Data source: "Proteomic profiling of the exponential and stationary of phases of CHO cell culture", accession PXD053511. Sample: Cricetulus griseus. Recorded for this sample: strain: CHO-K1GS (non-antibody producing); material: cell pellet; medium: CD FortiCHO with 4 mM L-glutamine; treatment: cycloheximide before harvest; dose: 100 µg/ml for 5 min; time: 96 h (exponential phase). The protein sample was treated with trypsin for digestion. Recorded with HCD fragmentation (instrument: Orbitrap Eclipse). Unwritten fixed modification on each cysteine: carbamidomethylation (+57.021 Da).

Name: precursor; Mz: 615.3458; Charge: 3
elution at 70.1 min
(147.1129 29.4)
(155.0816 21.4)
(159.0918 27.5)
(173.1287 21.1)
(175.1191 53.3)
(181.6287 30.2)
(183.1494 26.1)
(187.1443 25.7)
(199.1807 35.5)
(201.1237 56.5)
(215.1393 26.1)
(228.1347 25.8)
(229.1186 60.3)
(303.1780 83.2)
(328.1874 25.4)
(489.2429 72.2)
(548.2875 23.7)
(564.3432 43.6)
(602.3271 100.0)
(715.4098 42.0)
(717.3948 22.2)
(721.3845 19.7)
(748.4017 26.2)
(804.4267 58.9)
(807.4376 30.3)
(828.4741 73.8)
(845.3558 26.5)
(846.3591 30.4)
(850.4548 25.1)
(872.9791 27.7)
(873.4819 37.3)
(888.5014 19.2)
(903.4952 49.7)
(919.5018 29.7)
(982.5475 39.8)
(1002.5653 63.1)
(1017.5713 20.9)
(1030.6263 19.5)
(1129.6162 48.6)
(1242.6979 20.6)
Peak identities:
y1: 175.12
y2: 303.18
y4: 489.24
y5: 602.33
y6: 715.41
y8: 919.50
y16++: 872.98
b8: 828.47
b10: 982.55
b11: 1129.62
b12: 1242.70
y16++ isotope: 873.48
Peptide: VGLYRPAAPGFLIADQR
Confidence: very high
Chemical formula: C85H134N24O22
Matched intensity: 41%
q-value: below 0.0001
Precursor neutral mass: 1843.016 Da
Order not shown by the fragments: G2-A8, A14-D15